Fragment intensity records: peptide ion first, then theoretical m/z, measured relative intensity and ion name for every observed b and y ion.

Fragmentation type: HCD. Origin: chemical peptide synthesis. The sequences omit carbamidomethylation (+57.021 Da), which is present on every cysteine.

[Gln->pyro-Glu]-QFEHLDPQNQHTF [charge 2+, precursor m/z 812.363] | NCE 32
<pre>
[267.134,60] y(2)
[404.193,190] y(3)
[525.209,650] b(4)
[610.770,30] b(10)(2+)
[618.791,60] y(10)(2+)
[638.293,260] b(5)
[646.294,80] y(5)
[679.300,160] b(11)(2+)
[729.823,90] b(12)(2+)
[753.320,1000] b(6)
[850.373,40] b(7)
[871.406,500] y(7)
[978.432,110] b(8)
[986.433,140] y(8)
[1092.474,80] b(9)
[1099.517,70] y(9)
[1220.533,240] b(10)
</pre>

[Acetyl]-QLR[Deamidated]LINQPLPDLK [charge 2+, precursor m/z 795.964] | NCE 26
<pre>
[147.113,110] y(1)
[260.197,130] y(2)
[284.160,150] b(2)
[441.246,140] b(3)
[472.277,1000] y(4)
[554.330,400] b(4)
[667.414,170] b(5)
[682.413,700] y(6)
[909.515,190] b(7)
[924.515,570] y(8)
[1037.599,560] y(9)
[1150.683,640] y(10)
</pre>

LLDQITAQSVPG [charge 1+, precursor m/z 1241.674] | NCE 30
<pre>
[173.092,120] y(2)
[227.175,210] b(2)
[342.202,210] b(3)
[470.261,1000] b(4)
[583.345,550] b(5)
[684.393,280] b(6)
[755.430,320] b(7)
[883.488,210] b(8)
[970.520,150] b(9)
</pre>

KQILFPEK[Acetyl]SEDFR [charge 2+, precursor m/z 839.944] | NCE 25
<pre>
[175.119,20] y(1)
[257.161,70] b(2)
[322.187,290] y(2)
[370.245,140] b(3)
[483.329,190] b(4)
[525.249,20] y(8)(2+)
[598.783,50] y(9)(2+)
[630.397,420] b(5)
[653.289,50] y(5)
[775.896,70] y(12)(2+)
[823.394,60] y(6)
[856.493,20] b(7)
[1049.490,1000] y(8)
[1196.558,480] y(9)
[1309.642,300] y(10)
[1357.700,230] b(11)
[1422.726,260] y(11)
[1550.785,20] y(12)
</pre>

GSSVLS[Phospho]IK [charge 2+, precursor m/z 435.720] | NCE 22
<pre>
[145.061,420] b(2)
[147.113,140] y(1)
[232.093,50] b(3)
[260.197,100] y(2)
[320.177,30] y(5)(2+)
[331.161,110] b(4)
[363.694,250] y(6)(2+)
[407.210,150] y(7)(2+)
[427.195,480] y(3)
[444.245,40] b(5)
[540.279,940] y(4)
[639.348,450] y(5)
[726.380,1000] y(6)
</pre>

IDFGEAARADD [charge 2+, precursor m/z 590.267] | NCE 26
<pre>
[134.045,30] y(1)
[229.118,560] b(2)
[249.072,40] y(2)
[374.167,10] y(7)(2+)
[376.187,70] b(3)
[433.208,30] b(4)
[476.210,580] y(4)
[523.749,40] b(10)(2+)
[533.725,20] y(10)(2+)
[547.247,270] y(5)
[562.251,60] b(5)
[618.284,600] y(6)
[633.288,30] b(6)
[704.325,20] b(7)
[747.327,310] y(7)
[804.348,970] y(8)
[860.426,50] b(8)
[931.463,40] b(9)
[951.417,1000] y(9)
[1046.490,20] b(10)
[1066.444,570] y(10)
</pre>

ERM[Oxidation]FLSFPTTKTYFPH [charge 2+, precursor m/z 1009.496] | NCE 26
<pre>
[156.077,210] y(1)
[253.130,1000] y(2)
[286.151,20] b(2)
[400.198,150] y(3)
[563.261,70] y(4)
[580.255,10] b(4)
[664.309,70] y(5)
[693.339,60] b(5)
[728.369,20] b(12)(2+)
[780.371,40] b(6)
[792.404,30] y(6)
[809.900,30] b(13)(2+)
[883.435,120] b(14)(2+)
[893.452,10] y(7)
[927.439,200] b(7)
[931.961,120] b(15)(2+)
[944.974,100] y(15)(2+)
[994.499,20] y(8)
[1091.552,90] y(9)
[1125.540,30] b(9)
[1226.587,30] b(10)
[1238.620,20] y(10)
[1325.652,20] y(11)
[1354.682,40] b(11)
[1455.730,30] b(12)
[1618.793,60] b(13)
[1765.862,180] b(14)
</pre>

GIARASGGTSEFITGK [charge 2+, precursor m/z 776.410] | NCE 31
<pre>
[147.113,290] y(1)
[171.113,20] b(2)
[204.134,570] y(2)
[305.182,1000] y(3)
[386.209,20] b(9)(2+)
[398.251,70] b(4)
[418.266,240] y(4)
[429.725,20] b(10)(2+)
[469.288,10] b(5)
[494.246,190] b(11)(2+)
[556.320,20] b(6)
[565.334,150] y(5)
[567.781,130] b(12)(2+)
[613.342,20] b(7)
[624.323,10] b(13)(2+)
[670.363,40] b(8)
[674.846,100] b(14)(2+)
[691.357,20] y(14)(2+)
[694.377,40] y(6)
[771.411,80] b(9)
[858.443,120] b(10)
[939.478,20] y(9)
[987.485,960] b(11)
[996.500,40] y(10)
[1083.532,60] y(11)
[1134.554,770] b(12)
[1154.569,40] y(12)
[1247.638,510] b(13)
[1348.686,190] b(14)
[1405.707,110] b(15)
</pre>

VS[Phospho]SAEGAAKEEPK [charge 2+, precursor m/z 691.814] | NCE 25
<pre>
[244.166,1000] y(2)
[373.208,120] y(3)
[425.143,60] b(4)
[479.746,60] y(9)(2+)
[502.251,80] y(4)
[515.264,50] y(10)(2+)
[558.780,420] y(11)(2+)
[630.346,130] y(5)
[701.383,260] y(6)
[772.420,100] y(7)
[829.441,570] y(8)
[958.484,230] y(9)
[1029.521,100] y(10)
[1139.462,150] b(11)
</pre>